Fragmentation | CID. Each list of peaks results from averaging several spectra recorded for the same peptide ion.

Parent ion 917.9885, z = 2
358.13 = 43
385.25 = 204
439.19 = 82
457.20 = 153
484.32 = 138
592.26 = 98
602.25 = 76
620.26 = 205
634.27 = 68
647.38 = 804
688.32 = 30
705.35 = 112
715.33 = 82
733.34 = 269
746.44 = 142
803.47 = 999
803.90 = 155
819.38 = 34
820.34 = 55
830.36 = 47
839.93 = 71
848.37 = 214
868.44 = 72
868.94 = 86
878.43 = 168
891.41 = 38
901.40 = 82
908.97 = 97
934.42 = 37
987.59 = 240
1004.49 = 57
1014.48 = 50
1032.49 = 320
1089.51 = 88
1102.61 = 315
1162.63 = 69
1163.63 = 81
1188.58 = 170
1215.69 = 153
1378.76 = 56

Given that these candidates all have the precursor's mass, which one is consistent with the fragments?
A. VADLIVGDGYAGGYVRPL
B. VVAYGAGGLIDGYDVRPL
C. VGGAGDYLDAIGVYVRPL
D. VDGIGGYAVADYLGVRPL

Answer: C
The b and y ions that match come to 6 for A, 4 for B, 19 for C and 6 for D.

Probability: 99%
Fragment annotation: 385.25 is y(3) | 439.19 is b(6)-18 | 457.20 is b(6) | 484.32 is y(4) | 592.26 is a(7) | 602.25 is b(7)-18 | 620.26 is b(7) | 647.38 is y(5) | 705.35 is a(8) | 715.33 is b(8)-18 | 733.34 is b(8) | 746.44 is y(6) | 803.47 is y(7) | 803.90 is b(16)(2+) | 830.36 is b(9)-18 | 839.93 is y(16)(2+) | 848.37 is b(9) | 868.44 is y(17)(2+) | 868.94 is y(17)(2+)+i | 901.40 is b(10)-18 | 908.97 is p-18(2+) | 987.59 is y(9) | 1004.49 is a(11) | 1014.48 is b(11)-18 | 1032.49 is b(11) | 1089.51 is b(12) | 1102.61 is y(10) | 1188.58 is b(13) | 1215.69 is y(11) | 1378.76 is y(12)